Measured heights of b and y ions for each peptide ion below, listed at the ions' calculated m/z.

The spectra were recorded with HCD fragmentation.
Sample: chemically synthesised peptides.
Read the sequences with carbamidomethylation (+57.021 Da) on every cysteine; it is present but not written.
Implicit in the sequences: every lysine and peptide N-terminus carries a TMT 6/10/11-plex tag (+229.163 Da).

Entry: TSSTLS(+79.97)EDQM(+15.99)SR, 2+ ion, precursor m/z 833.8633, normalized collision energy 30
537.245 : 1.00 "y4+", 331.218 : 0.41 "b1+", 781.315 : 0.38 "y6+", 606.330 : 0.26 "b4+", 1130.482 : 0.26 "b8+", 175.119 : 0.25 "y1+", 719.414 : 0.25 "b5+", 418.250 : 0.23 "b2+",
652.272 : 0.21 "y5+", 505.282 : 0.20 "b3+", 262.151 : 0.15 "y2+", 409.186 : 0.09 "y3+"

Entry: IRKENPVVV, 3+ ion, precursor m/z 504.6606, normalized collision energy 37
648.414 : 1.00 "b7++", 598.879 : 0.58 "b6++", 550.353 : 0.53 "b5++", 217.155 : 0.23 "y2+", 493.332 : 0.21 "b4++", 697.948 : 0.21 "b8++", 118.086 : 0.16 "y1+", 343.254 : 0.05 "b1+",
585.364 : 0.05 "y8++", 413.276 : 0.02 "y4+", 428.810 : 0.02 "b3++"

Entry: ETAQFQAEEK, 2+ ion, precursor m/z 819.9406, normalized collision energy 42
659.356 : 1.00 "b4+", 359.213 : 0.98 "b1+", 376.276 : 0.80 "y1+", 460.260 : 0.70 "b2+", 531.298 : 0.67 "b3+", 705.398 : 0.41 "y4+", 505.318 : 0.38 "y2+", 634.361 : 0.31 "y3+",
806.425 : 0.31 "b5+", 934.483 : 0.31 "b6+", 980.525 : 0.22 "y6+", 833.457 : 0.15 "y5+", 1005.520 : 0.12 "b7+", 1134.563 : 0.11 "b8+", 1108.584 : 0.06 "y7+", 1179.621 : 0.04 "y8+",
1263.605 : 0.04 "b9+"

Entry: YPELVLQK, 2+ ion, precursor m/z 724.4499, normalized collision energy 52
393.234 : 1.00 "b1+", 619.329 : 0.65 "b3+", 376.276 : 0.52 "y1+", 504.334 : 0.29 "y2+", 617.418 : 0.20 "y3+", 732.413 : 0.18 "b4+", 490.286 : 0.09 "b2+", 716.487 : 0.05 "y4+",
831.481 : 0.04 "b5+", 829.571 : 0.02 "y5+", 944.565 : 0.01 "b6+"

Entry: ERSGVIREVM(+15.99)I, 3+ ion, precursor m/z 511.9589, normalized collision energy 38
258.161 : 1.00 "b2++", 132.102 : 0.67 "y1+", 436.264 : 0.40 "b6++", 379.722 : 0.33 "b5++", 279.137 : 0.20 "y2+", 301.677 : 0.20 "b3++", 359.213 : 0.20 "b1+", 578.835 : 0.20 "b8++",
628.370 : 0.20 "b9++", 330.187 : 0.13 "b4++", 514.314 : 0.13 "b7++", 663.349 : 0.07 "y5+"

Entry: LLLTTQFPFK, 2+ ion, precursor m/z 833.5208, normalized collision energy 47
343.254 : 1.00 "b1+", 456.338 : 0.64 "b2+", 376.276 : 0.33 "y1+", 620.397 : 0.31 "y3+", 569.422 : 0.26 "b3+", 670.470 : 0.11 "b4+", 523.344 : 0.10 "y2+", 767.465 : 0.05 "y4+",
771.518 : 0.04 "b5+", 899.576 : 0.03 "b6+"

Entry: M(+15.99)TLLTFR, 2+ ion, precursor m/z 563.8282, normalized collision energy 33
175.119 : 1.00 "y1+", 649.403 : 0.38 "y5+", 750.451 : 0.21 "y6+", 952.538 : 0.21 "b6+", 704.421 : 0.19 "b4+", 805.469 : 0.17 "b5+", 591.337 : 0.16 "b3+", 536.319 : 0.13 "y4+",
377.206 : 0.08 "b1+", 322.187 : 0.06 "y2+", 423.235 : 0.05 "y3+"

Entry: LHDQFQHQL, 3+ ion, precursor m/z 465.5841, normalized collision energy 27
568.296 : 1.00 "b7++", 362.203 : 0.82 "b4++", 499.766 : 0.74 "b6++", 298.174 : 0.62 "b3++", 240.660 : 0.51 "b2++", 480.313 : 0.41 "b2+", 998.526 : 0.41 "b6+", 595.340 : 0.32 "b3+",
672.346 : 0.28 "y5+", 397.219 : 0.26 "y3+", 435.737 : 0.25 "b5++", 260.160 : 0.22 "y2+", 343.254 : 0.22 "b1+", 632.325 : 0.14 "b8++", 870.467 : 0.11 "b5+", 132.102 : 0.08 "y1+",
525.278 : 0.08 "y4+", 723.399 : 0.08 "b4+", 800.405 : 0.07 "y6+", 915.432 : 0.07 "y7+", 400.706 : 0.04 "y6++", 336.677 : 0.03 "y5++"

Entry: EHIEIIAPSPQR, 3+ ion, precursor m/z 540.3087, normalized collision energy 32
369.703 : 1.00 "b4++", 584.315 : 0.75 "y5+", 426.245 : 0.61 "b5++", 655.352 : 0.41 "y6+", 496.272 : 0.31 "b2+", 738.398 : 0.30 "b4+", 768.436 : 0.24 "y7+", 292.661 : 0.14 "y5++",
851.482 : 0.13 "b5+", 305.182 : 0.09 "b3++", 881.520 : 0.09 "y8+", 400.230 : 0.08 "y3+", 609.356 : 0.08 "b3+", 482.787 : 0.07 "b6++", 487.262 : 0.06 "y4+", 248.639 : 0.04 "b2++",
1010.563 : 0.04 "y9+", 175.119 : 0.03 "y1+", 328.180 : 0.03 "y6++", 359.213 : 0.03 "b1+", 518.305 : 0.03 "b7++", 964.567 : 0.03 "b6+", 610.348 : 0.02 "b9++", 1035.604 : 0.02 "b7+"

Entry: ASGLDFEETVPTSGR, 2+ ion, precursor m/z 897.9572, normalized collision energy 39
673.372 : 1.00 "b5+", 517.273 : 0.50 "y5+", 1122.543 : 0.46 "y10+", 175.119 : 0.42 "y1+", 301.207 : 0.40 "b1+", 445.261 : 0.31 "b3+", 949.483 : 0.31 "b7+", 1078.525 : 0.29 "b8+",
388.239 : 0.23 "b2+", 820.440 : 0.23 "b6+", 717.389 : 0.21 "y7+", 616.341 : 0.19 "y6+", 558.345 : 0.16 "b4+", 846.432 : 0.15 "y8+", 1179.573 : 0.14 "b9+", 319.172 : 0.10 "y3+",
232.140 : 0.09 "y2+", 1494.707 : 0.08 "y14+", 1237.570 : 0.06 "y11+", 1407.675 : 0.06 "y13+", 1620.795 : 0.06 "b14+", 975.474 : 0.05 "y9+", 420.220 : 0.03 "y4+", 1278.641 : 0.03 "b10+",
1350.654 : 0.03 "y12+"

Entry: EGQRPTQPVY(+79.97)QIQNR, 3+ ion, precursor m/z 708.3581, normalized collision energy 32
513.780 : 1.00 "b7++", 1097.514 : 0.42 "y8+", 350.701 : 0.35 "b4++", 549.261 : 0.34 "y8++", 797.385 : 0.33 "b11++", 175.119 : 0.26 "y1+", 611.841 : 0.23 "b9++", 449.751 : 0.22 "b6++",
733.356 : 0.16 "b10++", 853.927 : 0.16 "b12++", 974.978 : 0.15 "b14++", 289.162 : 0.14 "y2+", 917.956 : 0.13 "b13++", 854.420 : 0.12 "y13++", 359.213 : 0.11 "b1+", 417.220 : 0.11 "y3+",
658.363 : 0.10 "y5+", 882.931 : 0.10 "y14++", 901.393 : 0.10 "y6+", 530.305 : 0.07 "y4+", 562.307 : 0.06 "b8++", 1423.673 : 0.06 "y11+", 544.293 : 0.05 "b3+", 712.340 : 0.04 "y11++",
1000.461 : 0.04 "y7+", 1026.553 : 0.02 "b7+"

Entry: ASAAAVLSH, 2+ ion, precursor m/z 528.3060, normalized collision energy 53
530.314 : 1.00 "b4+", 459.276 : 0.62 "b3+", 156.077 : 0.60 "y1+", 601.351 : 0.47 "b5+", 388.239 : 0.24 "b2+", 301.207 : 0.15 "b1+", 243.109 : 0.10 "y2+", 700.419 : 0.03 "b6+"